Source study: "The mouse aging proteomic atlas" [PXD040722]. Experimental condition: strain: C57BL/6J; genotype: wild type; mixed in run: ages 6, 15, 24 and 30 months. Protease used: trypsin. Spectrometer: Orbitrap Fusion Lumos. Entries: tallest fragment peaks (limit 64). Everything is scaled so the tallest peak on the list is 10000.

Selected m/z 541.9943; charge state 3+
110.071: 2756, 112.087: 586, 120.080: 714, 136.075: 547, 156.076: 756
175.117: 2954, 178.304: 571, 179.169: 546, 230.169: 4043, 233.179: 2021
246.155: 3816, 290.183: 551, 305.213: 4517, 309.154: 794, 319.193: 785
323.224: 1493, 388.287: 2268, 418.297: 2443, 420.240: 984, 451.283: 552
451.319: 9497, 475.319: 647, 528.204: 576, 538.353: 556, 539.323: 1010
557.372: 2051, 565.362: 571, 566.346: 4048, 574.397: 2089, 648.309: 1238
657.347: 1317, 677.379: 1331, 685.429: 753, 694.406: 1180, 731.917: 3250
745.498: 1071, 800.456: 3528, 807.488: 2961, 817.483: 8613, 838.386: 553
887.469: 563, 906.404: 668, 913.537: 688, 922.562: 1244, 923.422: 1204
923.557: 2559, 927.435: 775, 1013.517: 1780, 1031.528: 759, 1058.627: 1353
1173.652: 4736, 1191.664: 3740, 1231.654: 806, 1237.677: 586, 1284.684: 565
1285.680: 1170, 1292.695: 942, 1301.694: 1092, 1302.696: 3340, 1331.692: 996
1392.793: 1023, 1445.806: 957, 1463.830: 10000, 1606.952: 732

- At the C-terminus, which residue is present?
  It is lysine (K).

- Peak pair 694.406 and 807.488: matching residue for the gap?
  The peaks are 113.082 apart, matching leucine or isoleucine (L/I) with residue mass 113.084.

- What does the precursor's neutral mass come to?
  Multiplying (m/z − 1.00728) by 3 gives a neutral mass of 1622.961 Da.

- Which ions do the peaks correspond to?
  y1 +K[TMTpro] 451.319, y2 +D 566.346, y3 +Q 694.406, y4 +L 807.488, b1 +[TMTpro]-L 418.297, b2 +R 574.397, b4 +QD 817.483, b6 +LQ 1058.627, b7 +D 1173.652, y3-17 677.379, b2-17 557.372, b3-17 685.429, b4-17 800.456, b5-17 913.537, immonium R-17 112.087, cleaved tag 305.213

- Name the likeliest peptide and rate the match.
  [TMTpro]-LRQDLQDK[TMTpro]
Chance of being right: 0.99

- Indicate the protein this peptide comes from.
  Nucleoprotein TPR (Tpr, F6ZDS4), residues 1602 to 1609.